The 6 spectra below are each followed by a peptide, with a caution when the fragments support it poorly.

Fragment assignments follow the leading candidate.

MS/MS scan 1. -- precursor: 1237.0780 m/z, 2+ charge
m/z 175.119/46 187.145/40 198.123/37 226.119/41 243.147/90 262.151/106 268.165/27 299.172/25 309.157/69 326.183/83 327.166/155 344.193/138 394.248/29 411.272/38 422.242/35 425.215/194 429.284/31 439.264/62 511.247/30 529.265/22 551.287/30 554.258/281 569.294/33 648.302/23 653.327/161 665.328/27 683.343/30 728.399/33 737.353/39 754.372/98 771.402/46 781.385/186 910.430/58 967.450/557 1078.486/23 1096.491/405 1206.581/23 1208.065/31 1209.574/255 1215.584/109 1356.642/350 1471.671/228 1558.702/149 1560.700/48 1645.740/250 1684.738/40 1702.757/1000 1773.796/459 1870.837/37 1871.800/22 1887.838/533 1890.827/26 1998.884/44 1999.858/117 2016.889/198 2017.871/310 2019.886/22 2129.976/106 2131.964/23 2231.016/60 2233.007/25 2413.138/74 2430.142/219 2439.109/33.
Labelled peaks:
y1 175.12
y2 262.15
y3 425.22
y4 554.26
y5 653.33
y6 781.39
y7 910.43
y8 967.45
y9 1096.49
y10 1209.57
y11 1356.64
y12 1471.67
y13 1558.70
y14 1645.74
y15 1702.76
y16 1773.80
y17 1887.84
y18 2016.89
y19 2129.98
y20 2231.02
b2 243.15
b3 344.19
b7 771.40
y9-18 1078.49
y15-18 1684.74
y18-18 1998.88
y18-17 1999.86
b2-17 226.12
b3-18 326.18
b3-17 327.17
b4-18 439.26
b5-17 569.29
b6-17 683.34
b7-17 754.37
First choice: K(carb)ATIENAGSSDFLEGEQVEYSR (fairly confident)

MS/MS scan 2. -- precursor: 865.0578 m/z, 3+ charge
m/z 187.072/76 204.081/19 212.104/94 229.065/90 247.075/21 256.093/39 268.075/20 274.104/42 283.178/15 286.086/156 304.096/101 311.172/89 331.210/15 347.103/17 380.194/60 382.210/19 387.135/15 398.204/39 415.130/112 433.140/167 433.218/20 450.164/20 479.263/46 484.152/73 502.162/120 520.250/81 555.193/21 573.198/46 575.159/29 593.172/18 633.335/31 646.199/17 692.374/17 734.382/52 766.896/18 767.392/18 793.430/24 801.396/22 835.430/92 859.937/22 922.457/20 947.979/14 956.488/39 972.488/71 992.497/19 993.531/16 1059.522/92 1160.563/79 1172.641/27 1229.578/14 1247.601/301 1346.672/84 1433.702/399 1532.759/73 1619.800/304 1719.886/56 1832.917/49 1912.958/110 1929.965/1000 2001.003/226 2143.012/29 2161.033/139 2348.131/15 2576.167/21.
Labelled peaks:
y5 433.22
y6 520.25
y7 633.34
y8 734.38
y9 835.43
y10 972.49
y11 1059.52
y12 1160.56
y13 1247.60
y14 1346.67
y15 1433.70
y16 1532.76
y16(2+) 766.90
y17 1619.80
y18(2+) 859.94
y19 1832.92
y20 1929.97
y21 2001.00
y22 2161.03
b2 247.08
b3 304.10
b4 433.14
b5 593.17
y13-18 1229.58
y17-18(2+) 801.40
y20-17 1912.96
y20-18(2+) 956.49
y21-17(2+) 992.50
y22-18 2143.01
b2-18 229.07
b3-18 286.09
b4-18 415.13
b5-18 575.16
b6-18 646.20
int. GE 187.07
int. PN 212.10
int. PNV 311.17
int. GEC(cam) 347.10
int. APNV 382.21
int. PNVS 398.20
y16(2+) M+1 767.39
First choice: MS(fo)GEC(cam)APNVSVSVSTSHTTISGGGSR (tentative); else (fo)-MSGEC(cam)APNVSVSVSTSHTTISGGGSR (doubtful)
Same sequence; the site is what is uncertain.

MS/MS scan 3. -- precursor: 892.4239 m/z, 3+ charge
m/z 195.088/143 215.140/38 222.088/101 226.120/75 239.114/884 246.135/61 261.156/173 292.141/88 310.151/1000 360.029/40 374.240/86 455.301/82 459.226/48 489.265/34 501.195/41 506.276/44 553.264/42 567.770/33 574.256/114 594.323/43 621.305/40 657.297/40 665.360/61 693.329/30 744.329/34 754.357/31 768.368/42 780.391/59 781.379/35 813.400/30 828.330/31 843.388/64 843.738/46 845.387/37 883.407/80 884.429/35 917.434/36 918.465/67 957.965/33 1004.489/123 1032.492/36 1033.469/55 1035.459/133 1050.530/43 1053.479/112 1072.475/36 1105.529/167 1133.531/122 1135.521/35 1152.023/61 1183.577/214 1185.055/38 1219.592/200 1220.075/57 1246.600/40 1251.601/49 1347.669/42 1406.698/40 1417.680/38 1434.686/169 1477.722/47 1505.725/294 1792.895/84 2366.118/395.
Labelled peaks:
y2 261.16
y3 374.24
y5 594.32
y6 665.36
y7 780.39
y8 917.43
y8(2+) 459.23
y9 1004.49
y10 1133.53
y11 1246.60
y12 1347.67
y13 1434.69
y14 1505.73
y17 1792.90
y22 2366.12
y22(2+) 1183.58
b2 239.11
b3 310.15
b5 506.28
b6 621.31
b7 768.37
b8 883.41
y13-17 1417.68
b3-18 292.14
b10-18 1053.48
int. TI 215.14
int. PVDFD 574.26
First choice: THAPVDFDTSVASTIT(fo)SHDAGYINK (doubtful); else THAPVDFDTSVAST(fo)ITSHDAGYINK (doubtful); else THAPVDFDTSVASTITS(fo)HDAGYINK (doubtful); else THAPVDFDTSVAS(fo)TITSHDAGYINK (doubtful)
Same sequence; the site is what is uncertain.

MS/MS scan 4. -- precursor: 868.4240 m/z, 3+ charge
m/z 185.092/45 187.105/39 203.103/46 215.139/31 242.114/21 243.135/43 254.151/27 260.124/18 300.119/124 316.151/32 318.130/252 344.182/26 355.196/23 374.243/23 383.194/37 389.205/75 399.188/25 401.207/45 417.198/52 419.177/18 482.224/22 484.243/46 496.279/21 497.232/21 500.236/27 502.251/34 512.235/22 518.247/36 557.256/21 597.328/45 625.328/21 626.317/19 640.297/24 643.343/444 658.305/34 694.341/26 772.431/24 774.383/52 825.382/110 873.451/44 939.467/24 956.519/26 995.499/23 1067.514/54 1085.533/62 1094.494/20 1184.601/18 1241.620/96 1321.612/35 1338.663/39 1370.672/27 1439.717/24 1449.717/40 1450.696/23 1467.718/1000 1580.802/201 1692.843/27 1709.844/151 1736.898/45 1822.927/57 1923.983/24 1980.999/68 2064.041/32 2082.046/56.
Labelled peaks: no ion series assigned
First choice: not identified

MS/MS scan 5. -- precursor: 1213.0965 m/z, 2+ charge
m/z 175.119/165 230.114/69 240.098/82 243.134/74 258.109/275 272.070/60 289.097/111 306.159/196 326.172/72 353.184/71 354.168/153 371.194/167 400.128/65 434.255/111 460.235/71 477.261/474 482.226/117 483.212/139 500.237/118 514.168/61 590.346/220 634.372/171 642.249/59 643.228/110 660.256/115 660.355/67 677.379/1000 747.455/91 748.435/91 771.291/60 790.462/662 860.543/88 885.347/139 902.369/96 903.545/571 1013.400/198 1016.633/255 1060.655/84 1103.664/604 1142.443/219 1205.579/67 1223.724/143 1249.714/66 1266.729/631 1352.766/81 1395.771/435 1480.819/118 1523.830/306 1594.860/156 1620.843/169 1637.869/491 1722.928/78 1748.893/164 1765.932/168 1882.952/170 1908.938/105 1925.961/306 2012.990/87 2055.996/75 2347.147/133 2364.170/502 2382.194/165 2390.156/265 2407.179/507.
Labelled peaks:
y1 175.12
y2 306.16
y3 477.26
y4 590.35
y5 677.38
y6 790.46
y7 903.55
y8 1016.63
y9 1103.66
y10 1266.73
y11 1395.77
y12 1523.83
y13 1637.87
y14 1765.93
y15 1925.96
b2 258.11
b3 371.19
b4 500.24
b7 902.37
y3-17 460.24
y5-17 660.36
y13-17 1620.84
y14-17 1748.89
y15-17 1908.94
b2-18 240.10
b3-18 353.18
b3-17 354.17
b4-18 482.23
b4-17 483.21
b7-17 885.35
b8-17 1013.40
b9-17 1142.44
a2 230.11
int. EI 243.13
int. C(cam)Q 289.10
First choice: QEIEC(cam)QNQEYSLLLSIK(carb)MR (fairly confident)

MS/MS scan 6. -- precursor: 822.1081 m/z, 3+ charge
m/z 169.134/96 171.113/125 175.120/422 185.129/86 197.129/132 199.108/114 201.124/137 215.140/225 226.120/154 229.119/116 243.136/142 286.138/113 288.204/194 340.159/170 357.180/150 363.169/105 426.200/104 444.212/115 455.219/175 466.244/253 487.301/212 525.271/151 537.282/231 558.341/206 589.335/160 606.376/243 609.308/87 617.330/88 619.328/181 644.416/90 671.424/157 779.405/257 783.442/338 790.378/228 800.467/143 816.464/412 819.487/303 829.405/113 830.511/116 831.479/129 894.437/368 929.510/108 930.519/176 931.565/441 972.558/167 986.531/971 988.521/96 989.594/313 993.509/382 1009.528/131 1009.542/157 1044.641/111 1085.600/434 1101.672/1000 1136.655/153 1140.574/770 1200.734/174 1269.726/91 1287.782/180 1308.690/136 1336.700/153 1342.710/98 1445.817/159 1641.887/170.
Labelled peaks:
y1 175.12
y2 288.20
y4 487.30
y5 558.34
y6 671.42
y7 800.47
y8 929.51
y9 986.53
y10 1085.60
y13 1342.71
b1 171.11
b9 1009.53
b11(2+) 619.33
b12 1308.69
y7-17 783.44
int. GLD 286.14
int. DAAV 357.18
First choice: (cam)-IVKGLDNPDLDAAVGEELAAQLR (leaning); else IVKGLDNPD(cam)LDAAVGEELAAQLR (doubtful); else IVKGLD(cam)NPDLDAAVGEELAAQLR (doubtful); else IVK(cam)GLDNPDLDAAVGEELAAQLR (doubtful)
Same sequence; the site is what is uncertain.

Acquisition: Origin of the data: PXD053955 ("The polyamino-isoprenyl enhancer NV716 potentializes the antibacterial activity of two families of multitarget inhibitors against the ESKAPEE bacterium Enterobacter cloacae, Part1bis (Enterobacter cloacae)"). The sample was taken from Enterobacter cloacae. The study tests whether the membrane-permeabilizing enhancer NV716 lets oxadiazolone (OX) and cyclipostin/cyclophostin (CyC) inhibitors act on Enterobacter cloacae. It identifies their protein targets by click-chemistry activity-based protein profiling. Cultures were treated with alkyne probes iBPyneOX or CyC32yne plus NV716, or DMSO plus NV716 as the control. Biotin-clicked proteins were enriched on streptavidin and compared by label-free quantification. The peptides come from proteins digested with trypsin. Run on Q Exactive Plus. These are deconvoluted peaks, so an ion of higher charge, the precursor included, can appear at its 1+ m/z.